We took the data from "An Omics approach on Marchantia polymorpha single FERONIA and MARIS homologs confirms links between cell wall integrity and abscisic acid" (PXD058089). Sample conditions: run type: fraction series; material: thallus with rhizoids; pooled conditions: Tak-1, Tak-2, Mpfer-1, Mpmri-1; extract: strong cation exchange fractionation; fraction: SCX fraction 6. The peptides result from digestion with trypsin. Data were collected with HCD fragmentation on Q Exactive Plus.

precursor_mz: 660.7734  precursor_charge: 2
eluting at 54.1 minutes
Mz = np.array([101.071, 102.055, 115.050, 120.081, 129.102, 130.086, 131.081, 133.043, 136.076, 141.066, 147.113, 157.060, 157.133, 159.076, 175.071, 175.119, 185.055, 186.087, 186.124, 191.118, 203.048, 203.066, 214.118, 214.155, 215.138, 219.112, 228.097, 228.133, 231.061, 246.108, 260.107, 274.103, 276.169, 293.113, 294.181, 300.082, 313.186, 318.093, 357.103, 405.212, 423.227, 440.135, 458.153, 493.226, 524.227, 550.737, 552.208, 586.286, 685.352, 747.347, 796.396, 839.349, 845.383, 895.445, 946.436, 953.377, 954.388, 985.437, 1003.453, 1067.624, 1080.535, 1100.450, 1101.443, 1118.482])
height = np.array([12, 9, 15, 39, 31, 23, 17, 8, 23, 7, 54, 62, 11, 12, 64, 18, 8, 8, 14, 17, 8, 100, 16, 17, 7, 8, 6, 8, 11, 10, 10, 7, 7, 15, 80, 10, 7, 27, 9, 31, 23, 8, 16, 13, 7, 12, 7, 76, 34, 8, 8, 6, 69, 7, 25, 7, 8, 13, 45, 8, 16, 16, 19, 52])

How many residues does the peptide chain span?
It contains 11 residues.

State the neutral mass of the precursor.
The m/z less the proton mass (1.00728), all multiplied by 2, is 1319.532 Da.

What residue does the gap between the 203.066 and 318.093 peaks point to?
The spacing comes out at 115.027. That corresponds to aspartate (D), residue mass 115.027.

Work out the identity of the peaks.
{"102.055": "Imm-E", "120.081": "Imm-F", "129.102": "y1-H2O", "130.086": "y1-NH3", "131.081": "internal GT-CO", "133.043": "Imm-C(cam)", "136.076": "Imm-Y", "141.066": "internal GT-H2O", "147.113": "y1", "159.076": "internal GT", "175.071": "a2", "185.055": "b2-H2O", "203.066": "b2", "231.061": "internal DD", "260.107": "internal C[Carbamidomethyl]V", "274.103": "internal DGT", "276.169": "y2-H2O", "293.113": "internal YE", "294.181": "y2", "300.082": "b3-H2O", "318.093": "b3", "357.103": "b4-H2O", "405.212": "y3-H2O", "423.227": "y3", "458.153": "b5-H2O", "493.226": "y8-H2O(2+)", "550.737": "y9-H2O(2+)", "552.208": "internal C[Carbamidomethyl]VYE", "586.286": "y4", "685.352": "y5", "845.383": "y6", "946.436": "y7", "985.437": "y8-H2O", "1003.453": "y8", "1101.443": "y9-NH3", "1118.482": "y9"}

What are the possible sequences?
#1 SDDGTC[Carbamidomethyl]VYEFK	99%